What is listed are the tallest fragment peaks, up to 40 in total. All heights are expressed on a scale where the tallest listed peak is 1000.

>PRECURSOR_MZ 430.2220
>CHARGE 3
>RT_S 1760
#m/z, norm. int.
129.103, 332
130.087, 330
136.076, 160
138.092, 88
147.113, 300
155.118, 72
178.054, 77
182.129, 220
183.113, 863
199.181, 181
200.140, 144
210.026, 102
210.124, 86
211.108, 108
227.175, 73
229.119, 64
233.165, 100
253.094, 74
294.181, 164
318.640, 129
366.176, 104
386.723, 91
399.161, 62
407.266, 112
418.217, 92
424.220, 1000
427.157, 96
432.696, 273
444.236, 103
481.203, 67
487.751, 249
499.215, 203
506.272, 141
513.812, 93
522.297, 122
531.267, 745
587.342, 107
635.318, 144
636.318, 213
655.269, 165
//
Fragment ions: 424.220 (precursor-H2O+++), 531.267 (y9++), 129.103 (y1-H2O+), 130.087 (y1-NH3+), 147.113 (y1+), 432.696 (b8-H2O++), 487.751 (y8++), 499.215 (b5-H2O+), 294.181 (y2+), 200.140 (a2+), 318.640 (b6-H2O++), 522.297 (y4+), 407.266 (y3+), 211.108 (b2-NH3+), 366.176 (internal-DHI), 444.236 (y7++), 427.157 (internal-SSDH), 386.723 (y6++), 210.124 (b2-H2O+), 253.094 (internal-DH), 481.203 (internal-DHID), 229.119 (internal-ID)
Best candidate: QVSSDHIDLFK, firm
Theoretical neutral mass: 1287.6459 Da | Mass error: -1.4 ppm | Backbone bonds with an ion: 8 of 10 | Source protein: RCR-type E3 ubiquitin transferase (DDB_G0284853, Q54P29) | Protein's organism: Dictyostelium discoideum | Precursor neutral mass: 1287.644 Da | Residues the ladder does not order: Q1-V2, H6-I7

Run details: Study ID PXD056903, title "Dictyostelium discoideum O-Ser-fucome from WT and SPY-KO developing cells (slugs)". The material is from Dictyostelium discoideum. Recorded for this sample: strain: AX3; genotype: wild type; treatment: immunoprecipitation with anti-O-Ser-fucose antibody; extract: anti-FOS immunoprecipitate. Digest: trypsin. These are HCD spectra acquired on Q Exactive Plus.